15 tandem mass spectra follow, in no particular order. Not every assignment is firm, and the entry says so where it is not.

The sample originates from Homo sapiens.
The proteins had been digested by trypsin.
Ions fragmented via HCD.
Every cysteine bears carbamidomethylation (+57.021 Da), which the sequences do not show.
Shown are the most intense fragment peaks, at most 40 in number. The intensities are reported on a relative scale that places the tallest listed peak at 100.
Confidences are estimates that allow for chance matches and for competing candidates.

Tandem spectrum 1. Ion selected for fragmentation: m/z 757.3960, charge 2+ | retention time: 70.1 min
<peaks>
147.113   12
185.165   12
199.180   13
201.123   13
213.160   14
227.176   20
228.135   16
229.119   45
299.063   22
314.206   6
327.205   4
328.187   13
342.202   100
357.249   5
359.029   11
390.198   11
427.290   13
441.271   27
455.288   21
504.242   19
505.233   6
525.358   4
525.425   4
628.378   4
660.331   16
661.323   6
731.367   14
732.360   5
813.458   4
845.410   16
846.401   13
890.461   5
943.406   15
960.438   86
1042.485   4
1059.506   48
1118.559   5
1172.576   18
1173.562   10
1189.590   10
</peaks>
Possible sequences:
* LDILVNN(deam)AGVNNEK (tentative, 60%)
* LDILVN(deam)NAGVNNEK (tentative, 40%)
Protein: 15-hydroxyprostaglandin dehydrogenase [NAD(+)] (HPGD, P15428)
Peak labels for the leading candidate: y1 at 147.11 | int. LV-28 at 185.17 | int. IL-28 at 199.18 | a2 at 201.12 | int. LV at 213.16 | int. IL at 227.18 | int. AGV at 228.14 | b2 at 229.12 | a3 at 314.21 | int. LVN at 327.21 | b3 at 342.20 | y3 at 390.20 | a4 at 427.29 | int. DILV at 441.27 | b4 at 455.29 | y4 at 504.24 | y6 at 660.33 | y7 at 731.37 | y8 at 846.40 | y9-17 at 943.41 | y9 at 960.44 | y10-17 at 1042.49 | y10 at 1059.51

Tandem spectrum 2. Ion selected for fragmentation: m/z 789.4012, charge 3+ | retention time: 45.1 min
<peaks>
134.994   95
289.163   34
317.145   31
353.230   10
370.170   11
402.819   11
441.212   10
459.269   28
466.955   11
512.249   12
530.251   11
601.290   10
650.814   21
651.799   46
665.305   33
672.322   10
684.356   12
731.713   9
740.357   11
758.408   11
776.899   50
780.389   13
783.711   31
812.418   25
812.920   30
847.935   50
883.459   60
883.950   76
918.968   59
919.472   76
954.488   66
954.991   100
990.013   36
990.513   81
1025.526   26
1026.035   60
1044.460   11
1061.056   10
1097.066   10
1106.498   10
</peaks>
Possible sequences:
* SSAAAAAAAAAGQIHHVTQN(deam)GGLYK (fair, 70%)
* SSAAAAAAAAAGQIHHVTQ(deam)NGGLYK (speculative, 20%)
Protein: Serine palmitoyltransferase 2 (SPTLC2, O15270)
Peak labels for the leading candidate: b4 at 317.15 | b5-18 at 370.17 | b6-18 at 441.21 | b7-18 at 512.25 | b7 at 530.25 | b8 at 601.29 | b9 at 672.32 | y12^2 at 684.36 | y14^2 at 776.90 | y7 at 780.39 | precursor-17^3 at 783.71 | y15^2 at 812.42 | y15^2 M+1 at 812.92 | y16^2 at 847.94 | y17^2 at 883.46 | y18^2 at 918.97 | y18^2 M+1 at 919.47 | y19^2 at 954.49 | y19^2 M+1 at 954.99 | y20^2 at 990.01 | y20^2 M+1 at 990.51 | y21^2 at 1025.53 | y21^2 M+1 at 1026.04 | y22^2 at 1061.06

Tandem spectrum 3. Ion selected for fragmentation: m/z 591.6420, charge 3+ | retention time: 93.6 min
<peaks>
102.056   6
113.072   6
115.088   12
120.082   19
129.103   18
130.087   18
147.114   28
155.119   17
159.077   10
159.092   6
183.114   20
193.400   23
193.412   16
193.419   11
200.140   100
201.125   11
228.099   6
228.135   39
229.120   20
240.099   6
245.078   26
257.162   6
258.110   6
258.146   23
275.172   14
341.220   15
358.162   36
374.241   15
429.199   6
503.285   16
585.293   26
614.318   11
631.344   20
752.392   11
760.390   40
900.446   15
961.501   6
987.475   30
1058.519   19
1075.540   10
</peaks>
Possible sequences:
* NLLDEIASR(cit)EQEVQK (good, 95%)
Modifications: citrullination on R9
Protein: Periplakin (PPL, O60437)
Peak labels: imm(E) at 102.06 | y1-18 at 129.10 | y1-17 at 130.09 | y1 at 147.11 | int. AS at 159.08 | a2 at 200.14 | int. LD-28 at 201.13 | b2 at 228.14 | int. LD at 229.12 | int. EQ-18 at 240.10 | int. DE at 245.08 | y2-18 at 257.16 | int. EQ at 258.11 | y2-17 at 258.15 | y2 at 275.17 | b3 at 341.22 | int. LDE at 358.16 | y3 at 374.24 | int. DEIA at 429.20 | y4 at 503.29 | b5 at 585.29 | y5-17 at 614.32 | y5 at 631.34 | b7-17 at 752.39 | y6 at 760.39 | y7-17 at 900.45 | y8-17 at 987.48 | y9-17 at 1058.52 | y9 at 1075.54

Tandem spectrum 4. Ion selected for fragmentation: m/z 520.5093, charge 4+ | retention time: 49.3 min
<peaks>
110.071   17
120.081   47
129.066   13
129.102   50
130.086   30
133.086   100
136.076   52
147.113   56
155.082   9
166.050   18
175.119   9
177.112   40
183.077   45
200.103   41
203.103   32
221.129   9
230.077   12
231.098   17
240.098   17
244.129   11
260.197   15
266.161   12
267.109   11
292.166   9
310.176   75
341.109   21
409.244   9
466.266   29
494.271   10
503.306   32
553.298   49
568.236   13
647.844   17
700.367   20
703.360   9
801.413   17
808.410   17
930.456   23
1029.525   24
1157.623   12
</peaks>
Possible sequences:
* AQQN(deam)NVEHKVETFSGVYK (tentative, 40%)
* AQQNN(deam)VEHKVETFSGVYK (speculative, 35%)
* AQQ(deam)NNVEHKVETFSGVYK (speculative, 20%)
Protein: Small ribosomal subunit protein eS7 (RPS7, P62081)
Peak labels for the leading candidate: imm(H) at 110.07 | imm(F) at 120.08 | y1-18 at 129.10 | y1-17 at 130.09 | imm(Y) at 136.08 | y1 at 147.11 | b2-17 at 183.08 | b2 at 200.10 | int. ET-28 at 203.10 | int. N(deam)N at 230.08 | int. ET at 231.10 | int. SGV at 244.13 | int. HK at 266.16 | int. EH at 267.11 | y2-18 at 292.17 | y2 at 310.18 | y3 at 409.24 | y4 at 466.27 | int. VEHK at 494.27 | y5 at 553.30 | y11^2 at 647.84 | y6 at 700.37 | y12-18^2 at 703.36 | y7 at 801.41 | y8 at 930.46 | y9 at 1029.53 | y10 at 1157.62

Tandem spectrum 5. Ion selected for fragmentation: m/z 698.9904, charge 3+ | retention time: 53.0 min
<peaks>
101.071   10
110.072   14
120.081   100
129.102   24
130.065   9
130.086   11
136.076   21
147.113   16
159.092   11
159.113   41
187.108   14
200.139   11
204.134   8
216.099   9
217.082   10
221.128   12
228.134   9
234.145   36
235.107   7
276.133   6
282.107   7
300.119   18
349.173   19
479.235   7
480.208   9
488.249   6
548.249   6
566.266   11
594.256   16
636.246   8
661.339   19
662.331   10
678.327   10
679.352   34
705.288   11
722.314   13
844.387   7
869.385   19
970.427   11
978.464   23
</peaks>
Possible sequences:
* NLNHSLPSDFTFQNMN(deam)SK (firm, 99%)
Modifications: deamidation on N16
Protein: Serine/threonine-protein kinase 38 (STK38, Q15208)
Peak labels: imm(Q) at 101.07 | imm(H) at 110.07 | imm(F) at 120.08 | y1-18 at 129.10 | y1-17 at 130.09 | y1 at 147.11 | a2 at 200.14 | b2 at 228.13 | y2 at 234.15 | int. FQ at 276.13 | int. PSD-18 at 282.11 | int. PSD at 300.12 | y3 at 349.17 | b4 at 479.24 | y4 at 480.21 | b5 at 566.27 | y5 at 594.26 | b6-18 at 661.34 | b6-17 at 662.33 | b12-18^2 at 678.33 | b6 at 679.35 | y6-17 at 705.29 | y6 at 722.31 | y7 at 869.39 | y8 at 970.43 | b9 at 978.46

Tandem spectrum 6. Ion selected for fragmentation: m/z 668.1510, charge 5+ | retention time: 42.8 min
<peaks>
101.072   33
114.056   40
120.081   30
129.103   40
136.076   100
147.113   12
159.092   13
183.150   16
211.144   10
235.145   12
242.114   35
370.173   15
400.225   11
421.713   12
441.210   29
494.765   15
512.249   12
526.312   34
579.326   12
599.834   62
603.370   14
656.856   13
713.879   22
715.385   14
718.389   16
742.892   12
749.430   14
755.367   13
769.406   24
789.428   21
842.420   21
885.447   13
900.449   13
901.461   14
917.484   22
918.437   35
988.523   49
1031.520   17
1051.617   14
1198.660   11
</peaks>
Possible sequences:
* (ac)-AQQAADKYLYVDKNFINNPLAQADWAAKK (firm, 99%)
Modifications: acetylation on the N-terminus
Protein: Myosin-9 (MYH9, P35579)
Peak labels: imm(Q) at 101.07 | b1 at 114.06 | imm(F) at 120.08 | y1-18 at 129.10 | imm(Y) at 136.08 | y1 at 147.11 | imm(W) at 159.09 | int. PL-28 at 183.15 | int. PL at 211.14 | b2 at 242.11 | b3 at 370.17 | y11^3 at 400.23 | b4 at 441.21 | y9^2 at 494.77 | b5 at 512.25 | y11^2 at 599.83 | y5 at 603.37 | y12^2 at 656.86 | y13^2 at 713.88 | y6 at 718.39 | b7 at 755.37 | y20^3 at 769.41 | y7 at 789.43 | y8 at 917.48 | b8 at 918.44 | y9 at 988.52 | b9 at 1031.52 | y11 at 1198.66

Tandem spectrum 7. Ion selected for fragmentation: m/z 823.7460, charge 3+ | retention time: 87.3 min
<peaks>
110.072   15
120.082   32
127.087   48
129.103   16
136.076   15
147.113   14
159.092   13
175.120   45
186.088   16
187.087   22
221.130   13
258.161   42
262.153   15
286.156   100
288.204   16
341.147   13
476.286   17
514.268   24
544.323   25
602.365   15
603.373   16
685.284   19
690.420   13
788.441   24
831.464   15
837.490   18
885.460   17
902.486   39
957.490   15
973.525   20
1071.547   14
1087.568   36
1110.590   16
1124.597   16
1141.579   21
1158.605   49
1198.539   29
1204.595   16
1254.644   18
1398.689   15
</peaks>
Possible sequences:
* VWLDPNETNEIANANSR(cit)QQIR (firm, 99%)
Modifications: citrullination on R17
Protein: Large ribosomal subunit protein eL19 (RPL19, P84098)
Peak labels: imm(W) at 159.09 | y1 at 175.12 | int. AN at 186.09 | a2 at 258.16 | b2 at 286.16 | y2 at 288.20 | int. PNE at 341.15 | b4 at 514.27 | y4 at 544.32 | int. PNETNE at 685.28 | y6 at 788.44 | y7-17 at 885.46 | y7 at 902.49 | y8 at 973.53 | y9 at 1087.57 | y10-17 at 1141.58 | y10 at 1158.61 | b10 at 1198.54

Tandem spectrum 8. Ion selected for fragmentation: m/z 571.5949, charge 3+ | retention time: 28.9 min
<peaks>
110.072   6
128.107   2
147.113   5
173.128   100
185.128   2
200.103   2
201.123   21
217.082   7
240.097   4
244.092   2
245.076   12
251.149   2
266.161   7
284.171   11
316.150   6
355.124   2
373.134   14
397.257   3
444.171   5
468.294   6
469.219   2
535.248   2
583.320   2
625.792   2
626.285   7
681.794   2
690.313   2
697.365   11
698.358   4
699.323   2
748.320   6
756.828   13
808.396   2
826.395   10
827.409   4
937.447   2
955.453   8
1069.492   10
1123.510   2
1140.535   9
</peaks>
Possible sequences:
* SLDEQANQ(deam)ENDALHK (good, 90%)
* SLDEQAN(deam)QENDALHK (speculative, 10%)
Modifications: deamidation on Q8
Protein: GTP-binding protein 10 (GTPBP10, A4D1E9)
Peak labels for the leading candidate: imm(H) at 110.07 | y1 at 147.11 | a2 at 173.13 | int. AL at 185.13 | int. QA at 200.10 | b2 at 201.12 | int. DE-28 at 217.08 | int. NQ(deam) at 244.09 | int. DE at 245.08 | int. LH at 251.15 | y2-18 at 266.16 | y2 at 284.17 | b3 at 316.15 | int. DEQ-18 at 355.12 | int. DEQ at 373.13 | y3 at 397.26 | int. DEQA at 444.17 | y4 at 468.29 | y8-18^2 at 469.22 | y9^2 at 535.25 | y5 at 583.32 | y11-18^2 at 625.79 | b6-18 at 626.29 | y12-18^2 at 690.31 | y6 at 697.37 | y12^2 at 699.32 | y13-17^2 at 748.32 | y13^2 at 756.83 | y7-18 at 808.40 | y7 at 826.40 | y8-18 at 937.45 | y8 at 955.45 | y9 at 1069.49 | y10-17 at 1123.51 | y10 at 1140.54

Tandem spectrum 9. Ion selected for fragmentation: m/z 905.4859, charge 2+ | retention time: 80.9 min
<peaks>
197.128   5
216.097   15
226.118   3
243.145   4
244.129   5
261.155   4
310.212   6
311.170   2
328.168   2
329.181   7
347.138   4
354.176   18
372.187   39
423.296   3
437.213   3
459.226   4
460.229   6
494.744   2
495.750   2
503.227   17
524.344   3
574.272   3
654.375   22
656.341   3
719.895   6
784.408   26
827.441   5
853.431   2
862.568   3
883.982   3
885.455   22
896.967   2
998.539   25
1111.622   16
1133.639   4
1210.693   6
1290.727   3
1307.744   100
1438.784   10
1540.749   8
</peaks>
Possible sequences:
* (carb)-ISQMPVILTPLHFDR (firm, 99%)
Modifications: carbamylation on the N-terminus
Protein: GMP synthase [glutamine-hydrolyzing] (GMPS, P49915)
Peak labels: int. PV at 197.13 | int. SQ at 216.10 | b2-18 at 226.12 | b2 at 244.13 | int. PVI at 310.21 | int. MPV at 328.17 | int. SQM at 347.14 | b3-18 at 354.18 | b3 at 372.19 | int. PVIL at 423.30 | y3 at 437.21 | b4 at 503.23 | int. PVILT at 524.34 | y4 at 574.27 | y11^2 at 654.38 | y12^2 at 719.90 | y6 at 784.41 | y14^2 at 827.44 | y7 at 885.46 | precursor-17^2 at 896.97 | y8 at 998.54 | y9 at 1111.62 | y10 at 1210.69 | y11-17 at 1290.73 | y11 at 1307.74 | y12 at 1438.78

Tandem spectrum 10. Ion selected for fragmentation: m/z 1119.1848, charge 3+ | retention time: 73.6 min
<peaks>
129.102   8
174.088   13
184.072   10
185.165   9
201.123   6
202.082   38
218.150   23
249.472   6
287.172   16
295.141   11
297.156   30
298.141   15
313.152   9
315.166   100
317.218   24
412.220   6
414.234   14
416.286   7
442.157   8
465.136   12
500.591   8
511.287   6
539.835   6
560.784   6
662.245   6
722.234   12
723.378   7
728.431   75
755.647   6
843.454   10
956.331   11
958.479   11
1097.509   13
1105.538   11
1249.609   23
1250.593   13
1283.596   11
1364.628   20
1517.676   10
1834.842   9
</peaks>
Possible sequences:
* NSLVSENEM(ox)MNEKLDQLDGSFDDPNTVVAK (tentative, 45%)
* NSLVSENEMM(ox)NEKLDQLDGSFDDPNTVVAK (tentative, 40%)
Protein: Protein Hook homolog 1 (HOOK1, Q9UJC3)
Peak labels for the leading candidate: y1-18 at 129.10 | a2 at 174.09 | b2-18 at 184.07 | y2-17 at 201.12 | b2 at 202.08 | y2 at 218.15 | a3 at 287.17 | int. PNT-18 at 295.14 | b3-18 at 297.16 | b3-17 at 298.14 | int. PNT at 313.15 | b3 at 315.17 | y3 at 317.22 | int. PNTV at 412.22 | b4 at 414.23 | y4 at 416.29 | int. DDPN at 442.16 | int. PNTVV at 511.29 | y7 at 728.43 | y8 at 843.45 | y9 at 958.48 | y10 at 1105.54 | y12 at 1249.61 | y13 at 1364.63

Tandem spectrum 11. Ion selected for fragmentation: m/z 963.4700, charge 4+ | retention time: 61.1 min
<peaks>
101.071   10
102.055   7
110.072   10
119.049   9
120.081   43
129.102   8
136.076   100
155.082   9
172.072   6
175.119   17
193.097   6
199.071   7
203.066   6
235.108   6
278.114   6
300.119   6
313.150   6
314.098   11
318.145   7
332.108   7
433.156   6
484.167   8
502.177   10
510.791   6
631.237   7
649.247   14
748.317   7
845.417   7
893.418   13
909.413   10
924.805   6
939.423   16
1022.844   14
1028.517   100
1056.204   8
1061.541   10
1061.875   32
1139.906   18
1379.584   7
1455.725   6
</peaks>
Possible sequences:
* DSETSFVPTNM(ox)AVNYVQHNRFYHEELNAPIRR (tentative, 60%)
Peak labels: imm(Q) at 101.07 | imm(E) at 102.06 | imm(H) at 110.07 | imm(F) at 120.08 | imm(Y) at 136.08 | y1 at 175.12 | b2 at 203.07 | int. PTN at 313.15 | b3-18 at 314.10 | b3 at 332.11 | b4 at 433.16 | b5-18 at 502.18 | b6-18 at 649.25 | b7-18 at 748.32

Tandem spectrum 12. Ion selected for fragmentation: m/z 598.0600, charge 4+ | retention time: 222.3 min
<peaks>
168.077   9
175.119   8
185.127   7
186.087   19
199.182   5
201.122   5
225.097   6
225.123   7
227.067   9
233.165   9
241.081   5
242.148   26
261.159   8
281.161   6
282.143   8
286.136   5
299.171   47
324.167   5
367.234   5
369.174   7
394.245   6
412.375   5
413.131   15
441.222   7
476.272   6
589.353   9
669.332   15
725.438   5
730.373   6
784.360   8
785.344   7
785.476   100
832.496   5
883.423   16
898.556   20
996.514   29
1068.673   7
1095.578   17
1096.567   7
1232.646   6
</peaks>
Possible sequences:
* LQEDGLLSNVSHVIVDEVHER with an M+1 precursor (good, 90%)
Modifications: none
Protein: ATP-dependent RNA helicase DHX29 (DHX29, Q7Z478)
Peak labels: y1 at 175.12 | b2-17 at 225.12 | b2 at 242.15 | int. VSH at 324.17 | y3 at 441.22 | y5 at 669.33 | y6 at 784.36 | y7 at 883.42 | y8 at 996.51 | y9 at 1095.58 | y10 at 1232.65

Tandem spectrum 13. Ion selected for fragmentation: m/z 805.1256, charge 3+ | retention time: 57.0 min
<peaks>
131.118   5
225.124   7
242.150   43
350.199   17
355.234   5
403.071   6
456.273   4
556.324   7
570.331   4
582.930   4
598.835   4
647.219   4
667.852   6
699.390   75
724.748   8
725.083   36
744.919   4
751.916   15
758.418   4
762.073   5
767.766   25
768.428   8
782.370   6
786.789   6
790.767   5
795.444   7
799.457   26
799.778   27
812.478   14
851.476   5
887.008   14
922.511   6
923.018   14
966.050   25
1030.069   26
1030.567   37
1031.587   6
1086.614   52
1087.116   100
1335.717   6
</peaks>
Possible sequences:
* LQLQSAAITKYVADVLPGKNQR (good, 90%)
Modifications: none
Protein: B box and SPRY domain-containing protein (BSPRY, Q5W0U4)
Peak labels: b2-17 at 225.12 | b2 at 242.15 | y6^2 at 350.20 | b3 at 355.23 | y8^2 at 456.27 | b5 at 570.33 | y11^2 at 598.84 | y6 at 699.39 | y20^3 at 724.75 | b14^2 at 751.92 | y7-17 at 795.44 | precursor-17^3 at 799.46 | y7 at 812.48 | y15^2 at 851.48 | y16^2 at 887.01 | y17^2 at 922.51 | y17^2 M+1 at 923.02 | y18^2 at 966.05 | y19^2 at 1030.07 | y19^2 M+1 at 1030.57 | y20^2 at 1086.61 | y20^2 M+1 at 1087.12

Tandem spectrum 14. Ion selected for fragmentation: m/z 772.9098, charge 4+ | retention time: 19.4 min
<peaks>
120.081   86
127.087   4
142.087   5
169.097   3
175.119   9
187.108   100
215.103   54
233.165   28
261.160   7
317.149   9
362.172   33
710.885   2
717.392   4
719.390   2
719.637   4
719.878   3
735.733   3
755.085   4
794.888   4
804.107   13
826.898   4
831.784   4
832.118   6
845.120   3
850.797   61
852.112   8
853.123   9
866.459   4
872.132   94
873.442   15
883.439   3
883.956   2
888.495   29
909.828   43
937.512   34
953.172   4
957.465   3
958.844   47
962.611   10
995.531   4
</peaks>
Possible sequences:
* DVFLGM(ox)FLYEYARRHPDYSVVLLLR (good, 90%)
Modifications: oxidation on M6
Protein: Albumin (ALB, P02768)
Peak labels: imm(F) at 120.08 | y1 at 175.12 | a2 at 187.11 | b2 at 215.10 | int. FL-28 at 233.17 | int. FL at 261.16 | b3 at 362.17 | y17^3 at 717.39 | y23^4 at 719.39 | y23^4 M+1 at 719.64 | y18^3 at 755.09 | y19^3 at 804.11 | y20^3 at 853.12 | y21^3 at 872.13 | y22^3 at 909.83 | y23^3 at 958.84 | y8 at 962.61

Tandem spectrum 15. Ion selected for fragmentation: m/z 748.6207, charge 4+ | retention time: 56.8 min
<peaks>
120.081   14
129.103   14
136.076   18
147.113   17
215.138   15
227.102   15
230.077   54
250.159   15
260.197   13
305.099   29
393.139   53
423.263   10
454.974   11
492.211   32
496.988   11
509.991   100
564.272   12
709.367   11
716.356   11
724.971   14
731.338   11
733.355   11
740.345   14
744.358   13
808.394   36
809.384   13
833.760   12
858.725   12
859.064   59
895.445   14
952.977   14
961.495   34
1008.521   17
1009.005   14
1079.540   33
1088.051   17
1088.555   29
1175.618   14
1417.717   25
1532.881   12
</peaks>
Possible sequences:
* DNYVPEVSALDQEIIEVDPDTKEMLK with an M+1 precursor (good, 90%)
Modifications: none
Protein: Small ribosomal subunit protein eS17 (RPS17, P08708)
Peak labels: y1-18 at 129.10 | imm(Y) at 136.08 | y1 at 147.11 | b2 at 230.08 | y2 at 260.20 | b3 at 393.14 | b4 at 492.21 | y12^2 at 709.37 | y22^3 at 833.76 | y8 at 961.50 | y17^2 at 1008.52 | y10 at 1175.62 | y12 at 1417.72